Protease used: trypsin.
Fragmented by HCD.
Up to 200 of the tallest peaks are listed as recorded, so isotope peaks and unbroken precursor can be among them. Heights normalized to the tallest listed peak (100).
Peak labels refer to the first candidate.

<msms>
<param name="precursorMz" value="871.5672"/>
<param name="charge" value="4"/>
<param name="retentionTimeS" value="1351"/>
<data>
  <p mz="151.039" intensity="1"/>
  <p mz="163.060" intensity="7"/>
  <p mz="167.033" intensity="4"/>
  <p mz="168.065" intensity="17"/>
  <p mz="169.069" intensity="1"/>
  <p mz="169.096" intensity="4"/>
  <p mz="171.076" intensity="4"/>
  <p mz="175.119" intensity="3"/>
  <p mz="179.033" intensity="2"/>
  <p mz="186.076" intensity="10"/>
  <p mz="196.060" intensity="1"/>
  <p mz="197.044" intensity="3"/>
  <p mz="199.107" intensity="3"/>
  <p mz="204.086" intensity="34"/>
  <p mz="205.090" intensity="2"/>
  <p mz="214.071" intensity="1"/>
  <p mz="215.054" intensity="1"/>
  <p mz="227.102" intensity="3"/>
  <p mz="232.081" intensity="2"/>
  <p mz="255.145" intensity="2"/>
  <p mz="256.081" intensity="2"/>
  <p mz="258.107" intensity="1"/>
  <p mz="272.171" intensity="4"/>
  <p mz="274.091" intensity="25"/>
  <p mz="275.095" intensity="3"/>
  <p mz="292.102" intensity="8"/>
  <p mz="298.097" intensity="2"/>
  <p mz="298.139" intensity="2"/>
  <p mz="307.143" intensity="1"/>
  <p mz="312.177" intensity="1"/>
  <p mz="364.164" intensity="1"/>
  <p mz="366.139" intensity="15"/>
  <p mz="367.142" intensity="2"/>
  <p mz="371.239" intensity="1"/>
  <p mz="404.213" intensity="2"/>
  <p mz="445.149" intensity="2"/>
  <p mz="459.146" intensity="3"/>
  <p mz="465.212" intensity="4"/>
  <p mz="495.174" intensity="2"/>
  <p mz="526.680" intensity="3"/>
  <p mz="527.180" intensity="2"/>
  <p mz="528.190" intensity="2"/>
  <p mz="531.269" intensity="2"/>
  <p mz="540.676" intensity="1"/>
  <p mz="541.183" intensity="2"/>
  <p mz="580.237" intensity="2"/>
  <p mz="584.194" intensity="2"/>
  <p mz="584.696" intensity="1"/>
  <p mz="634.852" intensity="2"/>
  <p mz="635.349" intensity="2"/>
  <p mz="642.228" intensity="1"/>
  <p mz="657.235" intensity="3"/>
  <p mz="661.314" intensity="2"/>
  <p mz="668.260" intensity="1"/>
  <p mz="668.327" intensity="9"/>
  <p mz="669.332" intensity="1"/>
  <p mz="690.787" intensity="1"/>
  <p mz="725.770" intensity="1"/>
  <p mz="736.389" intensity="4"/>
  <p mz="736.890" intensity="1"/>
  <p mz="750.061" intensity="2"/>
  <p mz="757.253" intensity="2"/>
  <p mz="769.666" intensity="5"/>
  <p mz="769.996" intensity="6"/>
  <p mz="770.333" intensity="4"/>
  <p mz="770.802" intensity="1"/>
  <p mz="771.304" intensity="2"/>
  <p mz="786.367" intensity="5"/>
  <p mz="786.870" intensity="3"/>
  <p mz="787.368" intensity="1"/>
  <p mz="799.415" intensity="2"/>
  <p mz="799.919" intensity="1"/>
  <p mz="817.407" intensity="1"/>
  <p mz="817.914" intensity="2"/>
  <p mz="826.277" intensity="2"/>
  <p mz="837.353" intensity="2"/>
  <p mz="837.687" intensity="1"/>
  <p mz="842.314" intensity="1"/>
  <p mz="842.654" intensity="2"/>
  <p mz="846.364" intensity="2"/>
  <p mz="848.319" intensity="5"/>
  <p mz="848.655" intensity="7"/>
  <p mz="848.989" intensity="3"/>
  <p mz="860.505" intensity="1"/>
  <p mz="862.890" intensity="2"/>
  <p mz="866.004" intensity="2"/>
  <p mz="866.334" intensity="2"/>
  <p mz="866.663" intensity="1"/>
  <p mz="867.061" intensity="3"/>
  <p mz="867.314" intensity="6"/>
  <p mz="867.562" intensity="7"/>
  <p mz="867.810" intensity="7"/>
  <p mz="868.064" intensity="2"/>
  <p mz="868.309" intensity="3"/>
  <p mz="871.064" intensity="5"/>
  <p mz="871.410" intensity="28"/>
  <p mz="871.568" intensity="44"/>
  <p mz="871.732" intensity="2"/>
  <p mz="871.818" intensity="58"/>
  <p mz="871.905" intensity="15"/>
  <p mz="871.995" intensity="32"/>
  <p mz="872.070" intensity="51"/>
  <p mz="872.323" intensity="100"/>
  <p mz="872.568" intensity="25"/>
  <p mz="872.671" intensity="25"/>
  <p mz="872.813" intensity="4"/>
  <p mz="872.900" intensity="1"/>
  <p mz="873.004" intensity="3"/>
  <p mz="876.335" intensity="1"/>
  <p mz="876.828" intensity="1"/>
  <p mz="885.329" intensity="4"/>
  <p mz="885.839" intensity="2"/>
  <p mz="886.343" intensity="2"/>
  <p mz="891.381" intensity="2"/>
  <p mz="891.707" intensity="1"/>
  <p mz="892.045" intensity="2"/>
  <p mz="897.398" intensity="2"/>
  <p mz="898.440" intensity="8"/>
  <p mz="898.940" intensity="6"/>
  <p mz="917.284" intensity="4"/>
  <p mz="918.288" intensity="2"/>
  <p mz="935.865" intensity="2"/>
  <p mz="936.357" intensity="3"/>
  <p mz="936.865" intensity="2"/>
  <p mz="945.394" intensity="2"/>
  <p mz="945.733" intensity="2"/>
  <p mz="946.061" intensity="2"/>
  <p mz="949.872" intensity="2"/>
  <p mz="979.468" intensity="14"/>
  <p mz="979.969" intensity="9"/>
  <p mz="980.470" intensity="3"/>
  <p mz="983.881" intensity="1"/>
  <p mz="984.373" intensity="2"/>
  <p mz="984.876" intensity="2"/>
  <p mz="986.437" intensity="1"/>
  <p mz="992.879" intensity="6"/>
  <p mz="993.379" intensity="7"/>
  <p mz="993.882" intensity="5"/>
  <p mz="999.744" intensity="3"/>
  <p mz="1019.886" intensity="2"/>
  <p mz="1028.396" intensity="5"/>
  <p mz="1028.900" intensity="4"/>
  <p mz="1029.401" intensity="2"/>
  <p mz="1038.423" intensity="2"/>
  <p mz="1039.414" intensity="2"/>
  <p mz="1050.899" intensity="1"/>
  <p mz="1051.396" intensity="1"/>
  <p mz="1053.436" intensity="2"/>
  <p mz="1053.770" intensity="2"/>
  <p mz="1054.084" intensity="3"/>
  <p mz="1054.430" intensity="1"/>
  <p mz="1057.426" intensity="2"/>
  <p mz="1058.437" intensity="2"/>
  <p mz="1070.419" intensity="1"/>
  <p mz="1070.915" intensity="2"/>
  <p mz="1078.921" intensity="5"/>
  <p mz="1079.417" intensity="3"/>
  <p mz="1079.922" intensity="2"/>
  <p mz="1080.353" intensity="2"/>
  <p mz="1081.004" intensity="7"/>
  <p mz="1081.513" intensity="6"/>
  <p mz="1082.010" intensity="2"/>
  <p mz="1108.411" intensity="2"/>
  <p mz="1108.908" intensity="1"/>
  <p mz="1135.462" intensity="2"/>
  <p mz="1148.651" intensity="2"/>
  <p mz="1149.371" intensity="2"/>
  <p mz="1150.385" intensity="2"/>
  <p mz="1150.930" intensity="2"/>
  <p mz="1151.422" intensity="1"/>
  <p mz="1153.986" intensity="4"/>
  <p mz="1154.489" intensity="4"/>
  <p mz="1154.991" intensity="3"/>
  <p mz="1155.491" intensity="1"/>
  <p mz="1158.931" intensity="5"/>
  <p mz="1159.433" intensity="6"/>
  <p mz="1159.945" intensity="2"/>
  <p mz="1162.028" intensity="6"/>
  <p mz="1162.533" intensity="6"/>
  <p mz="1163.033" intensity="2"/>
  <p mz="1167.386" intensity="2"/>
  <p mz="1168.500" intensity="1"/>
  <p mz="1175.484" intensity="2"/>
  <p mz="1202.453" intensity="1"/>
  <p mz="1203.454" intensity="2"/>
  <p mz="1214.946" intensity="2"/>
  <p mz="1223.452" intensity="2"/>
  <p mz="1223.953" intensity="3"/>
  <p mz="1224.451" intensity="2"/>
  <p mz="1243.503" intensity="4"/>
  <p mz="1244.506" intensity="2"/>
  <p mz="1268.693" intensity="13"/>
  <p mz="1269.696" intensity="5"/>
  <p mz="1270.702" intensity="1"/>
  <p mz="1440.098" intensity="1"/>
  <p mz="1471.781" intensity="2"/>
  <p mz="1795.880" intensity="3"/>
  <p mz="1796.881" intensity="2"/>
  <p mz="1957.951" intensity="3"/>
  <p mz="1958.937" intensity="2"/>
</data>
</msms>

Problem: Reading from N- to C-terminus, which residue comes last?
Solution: R = arginine.

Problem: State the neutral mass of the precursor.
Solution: 3482.240 Da [(m/z − 1.00728) × 4].

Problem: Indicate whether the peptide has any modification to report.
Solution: Yes. Modification(s): carbamidomethylation on C1, carbamidomethylation on C7, carbamidomethylation on C10, carbamidomethylation on C17, carbamidomethylation on C20 and carbamidomethylation on C24.

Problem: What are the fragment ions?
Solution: 175.119 -> y1, 272.171 -> y2, 371.239 -> y3, 531.269 -> y4, 668.327 -> y5, 897.398 -> y7, 1057.426 -> y8, 1243.503 -> y9, 690.787 -> y10^2, 770.802 -> y11^2, 885.329 -> y13^2, 935.865 -> y14^2, 992.879 -> y15^2, 1028.396 -> y16^2, 1078.921 -> y17^2, 1158.931 -> y18^2, 1202.453 -> y19^2, 1108.411 -> y26^3, 541.183 -> b4, 642.228 -> b5, 757.253 -> b6, 917.284 -> b7, 459.146 -> b7^2, 1080.353 -> b8, 540.676 -> b8^2, 1167.386 -> b9, 584.194 -> b9^2, 255.145 -> y2-NH3, 1039.414 -> y8-H2O, 876.335 -> y13-H2O^2, 983.881 -> y15-H2O^2, 984.373 -> y15-NH3^2, 1019.886 -> y16-NH3^2, 1070.419 -> y17-NH3^2, 1149.371 -> b9-H2O, 867.061 -> precursor-H2O^4, 867.314 -> precursor-NH3^4, 871.568 -> precursor^4, 584.696 -> b9^2 iso1, 669.332 -> y5 iso1, 771.304 -> y11^2 iso1, 867.562 -> precursor-NH3^4 iso1, 867.810 -> precursor-NH3^4 iso2, 868.064 -> precursor-NH3^4 iso3, 871.818 -> precursor^4 iso1, 872.070 -> precursor^4 iso2, 872.323 -> precursor^4 iso3, 918.288 -> b7 iso1, 984.876 -> y15-NH3^2 iso1, 993.379 -> y15^2 iso1, 993.882 -> y15^2 iso2, 1028.900 -> y16^2 iso1, 1029.401 -> y16^2 iso2, 1058.437 -> y8 iso1, 1070.915 -> y17-NH3^2 iso1, 1079.417 -> y17^2 iso1, 1079.922 -> y17^2 iso2, 1159.433 -> y18^2 iso1, 1159.945 -> y18^2 iso2, 1244.506 -> y9 iso1

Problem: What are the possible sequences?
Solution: C[+57.0215]DQHTDC[+57.0215]YSC[+57.0215]TANTNDC[+57.0215]HWC[+57.0215]NDHC[+57.0215]VPR
Confidence: almost certain, 99%
Other candidates: none

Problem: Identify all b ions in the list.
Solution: b4, b5, b6, b7, b8 and b9.